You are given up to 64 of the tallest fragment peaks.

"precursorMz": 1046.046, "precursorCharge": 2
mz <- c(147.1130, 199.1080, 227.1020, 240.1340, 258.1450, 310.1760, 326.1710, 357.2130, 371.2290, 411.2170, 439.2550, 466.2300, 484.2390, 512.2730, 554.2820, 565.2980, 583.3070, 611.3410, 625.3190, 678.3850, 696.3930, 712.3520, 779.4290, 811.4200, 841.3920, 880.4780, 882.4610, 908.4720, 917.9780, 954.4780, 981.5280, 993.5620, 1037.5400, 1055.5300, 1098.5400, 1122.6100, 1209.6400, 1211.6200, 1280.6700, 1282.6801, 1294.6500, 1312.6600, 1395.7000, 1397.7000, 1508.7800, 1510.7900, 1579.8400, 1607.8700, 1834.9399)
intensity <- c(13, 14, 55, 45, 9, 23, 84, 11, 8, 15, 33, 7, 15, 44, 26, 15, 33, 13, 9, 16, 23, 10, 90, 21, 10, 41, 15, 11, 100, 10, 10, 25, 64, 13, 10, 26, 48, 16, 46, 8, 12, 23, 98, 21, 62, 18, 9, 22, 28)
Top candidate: EKPEVIDASELTPAVTTYK, 99%
Modified residues: none; Theoretical neutral mass: 2090.0783 Da; Share of listed intensity explained: 83%; Cleavages seen: 16 of 18; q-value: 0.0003; From protein: Immunoglobulin G-binding protein G (spg, P06654); Protein positions: 282-300; Neutral mass: 2090.077 Da; Specificity: one end was not made by the enzyme; Residues whose order the peaks leave open: P3-E4, P13-A14
Annotation: 147.1130 y1, 310.1760 y2, 411.2170 y3, 512.2730 y4, 611.3410 y5, 779.4290 y7, 880.4780 y8, 993.5620 y9, 1122.6100 y10, 1209.6400 y11, 1280.6700 y12, 1395.7000 y13, 1508.7800 y14, 1607.8700 y15, 981.5280 y18++, 258.1450 b2, 484.2390 b4, 583.3070 b5, 696.3930 b6, 811.4200 b7, 882.4610 b8, 1098.5400 b10, 1211.6200 b11, 1312.6600 b12, 1579.8400 b15, 908.4720 y17-H2O++, 240.1340 b2-H2O, 466.2300 b4-H2O, 565.2980 b5-H2O, 678.3850 b6-H2O, 1294.6500 b12-H2O, 1037.5400 precursor-NH3++, 199.1080 int TP, 227.1020 int PE, 326.1710 int PEV, 439.2550 int PEVI, 554.2820 int PEVID, 625.3190 int PEVIDA

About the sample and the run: The biological source of the sample is Mus musculus. The sample: material: brain. Proteins were proteolysed with trypsin. Instrument used: Q Exactive.